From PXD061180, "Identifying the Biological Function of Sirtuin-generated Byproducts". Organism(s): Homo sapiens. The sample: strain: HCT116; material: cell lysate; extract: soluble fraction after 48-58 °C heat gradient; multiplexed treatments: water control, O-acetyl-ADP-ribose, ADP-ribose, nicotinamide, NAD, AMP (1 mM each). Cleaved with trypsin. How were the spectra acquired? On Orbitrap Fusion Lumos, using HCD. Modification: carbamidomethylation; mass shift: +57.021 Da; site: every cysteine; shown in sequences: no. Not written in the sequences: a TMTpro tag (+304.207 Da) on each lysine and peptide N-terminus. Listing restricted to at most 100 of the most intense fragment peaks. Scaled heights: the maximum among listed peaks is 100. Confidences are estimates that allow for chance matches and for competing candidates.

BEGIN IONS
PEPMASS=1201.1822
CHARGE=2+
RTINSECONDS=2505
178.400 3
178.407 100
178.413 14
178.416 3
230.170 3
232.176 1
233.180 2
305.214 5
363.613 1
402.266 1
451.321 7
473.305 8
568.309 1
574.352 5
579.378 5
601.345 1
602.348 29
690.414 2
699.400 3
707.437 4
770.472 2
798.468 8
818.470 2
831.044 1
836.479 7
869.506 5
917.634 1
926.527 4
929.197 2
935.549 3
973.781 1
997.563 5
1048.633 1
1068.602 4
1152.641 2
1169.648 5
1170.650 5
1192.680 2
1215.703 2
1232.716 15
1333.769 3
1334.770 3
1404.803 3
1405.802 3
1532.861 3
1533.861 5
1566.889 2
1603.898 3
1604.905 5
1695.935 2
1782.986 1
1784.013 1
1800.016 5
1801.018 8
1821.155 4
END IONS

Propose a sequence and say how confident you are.
PAEPVAGAATPSLVEQQK [99%]

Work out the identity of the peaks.
451.321 is y(1) | 579.378 is y(2) | 707.437 is y(3) | 836.479 is y(4) | 935.549 is y(5) | 1048.633 is y(6) | 1232.716 is y(8) | 1333.769 is y(9) | 1404.803 is y(10) | 1532.861 is y(12) | 1603.898 is y(13) | 1800.016 is y(15) | 402.266 is b(1) | 473.305 is b(2) | 602.348 is b(3) | 699.400 is b(4) | 798.468 is b(5) | 869.506 is b(6) | 926.527 is b(7) | 997.563 is b(8) | 1068.602 is b(9) | 1169.648 is b(10) | 690.414 is y(3)-NH3 | 818.470 is y(4)-H2O | 1782.986 is y(15)-NH3 | 574.352 is a(3) | 770.472 is a(5) | 1192.680 is parent-NH3++ | 305.214 is cleaved tag | 1170.650 is b(10) iso1 | 1334.770 is y(9) iso1 | 1405.802 is y(10) iso1 | 1533.861 is y(12) iso1 | 1604.905 is y(13) iso1 | 1801.018 is y(15) iso1

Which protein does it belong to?
Death-inducer obliterator 1 (DIDO1, Q9BTC0), residues 1460 to 1477.

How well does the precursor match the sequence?
A theoretical m/z of 1201.1828 puts the error at -0.5 ppm.

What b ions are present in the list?
b1, b2, b3, b4, b5, b6, b7, b8, b9 and b10.